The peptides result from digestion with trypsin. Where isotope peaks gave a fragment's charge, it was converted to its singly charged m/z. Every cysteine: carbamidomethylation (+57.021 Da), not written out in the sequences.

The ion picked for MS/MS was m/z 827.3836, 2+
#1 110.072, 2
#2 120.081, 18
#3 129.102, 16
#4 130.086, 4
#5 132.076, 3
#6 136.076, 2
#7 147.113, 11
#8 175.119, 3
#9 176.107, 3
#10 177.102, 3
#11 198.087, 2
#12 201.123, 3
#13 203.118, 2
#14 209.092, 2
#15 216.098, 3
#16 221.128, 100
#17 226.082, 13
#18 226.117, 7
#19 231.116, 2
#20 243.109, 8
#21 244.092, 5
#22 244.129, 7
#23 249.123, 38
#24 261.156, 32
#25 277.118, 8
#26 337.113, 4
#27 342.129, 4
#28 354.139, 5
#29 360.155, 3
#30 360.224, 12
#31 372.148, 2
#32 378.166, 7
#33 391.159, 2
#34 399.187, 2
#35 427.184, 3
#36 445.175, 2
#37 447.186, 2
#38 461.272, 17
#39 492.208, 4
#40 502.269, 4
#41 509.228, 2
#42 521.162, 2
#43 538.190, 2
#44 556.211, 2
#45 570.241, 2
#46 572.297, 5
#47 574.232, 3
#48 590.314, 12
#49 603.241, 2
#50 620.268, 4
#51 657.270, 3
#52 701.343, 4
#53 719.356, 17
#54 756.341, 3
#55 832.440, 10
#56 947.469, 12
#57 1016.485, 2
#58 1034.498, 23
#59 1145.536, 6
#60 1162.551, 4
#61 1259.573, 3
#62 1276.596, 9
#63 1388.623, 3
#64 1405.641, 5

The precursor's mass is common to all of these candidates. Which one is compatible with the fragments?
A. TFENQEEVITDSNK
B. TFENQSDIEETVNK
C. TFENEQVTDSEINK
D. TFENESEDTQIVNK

TFENQSDIEETVNK, candidate B. b and y ions matched to peaks: 10 for A, 16 for B, 9 for C and 9 for D.

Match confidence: near certain
Fragment annotation: 120.081 -> imm. F, 129.102 -> y(1)-H2O+, 130.086 -> y(1)-NH3+, 147.113 -> y(1)+, 198.087 -> int(QS-H2O), 201.123 -> int(TV), 216.098 -> int(QS), 221.128 -> a(2)+, 226.082 -> int(EN-H2O), 243.109 -> int(NQ), 244.092 -> int(EN), 244.129 -> y(2)-NH3+, 249.123 -> b(2)+, 261.156 -> y(2)+, 277.118 -> int(FE), 354.139 -> int(ENQ-H2O), 360.155 -> b(3)-H2O+, 360.224 -> y(3)+, 372.148 -> int(ENQ), 378.166 -> b(3)+, 391.159 -> int(FEN), 461.272 -> y(4)+, 492.208 -> b(4)+, 572.297 -> y(5)-H2O+, 590.314 -> y(5)+, 603.241 -> b(5)-NH3+, 620.268 -> b(5)+, 701.343 -> y(6)-H2O+, 719.356 -> y(6)+, 832.440 -> y(7)+, 947.469 -> y(8)+, 1016.485 -> y(9)-H2O+, 1034.498 -> y(9)+, 1145.536 -> y(10)-NH3+, 1162.551 -> y(10)+, 1259.573 -> y(11)-NH3+, 1276.596 -> y(11)+, 1388.623 -> y(12)-NH3+, 1405.641 -> y(12)+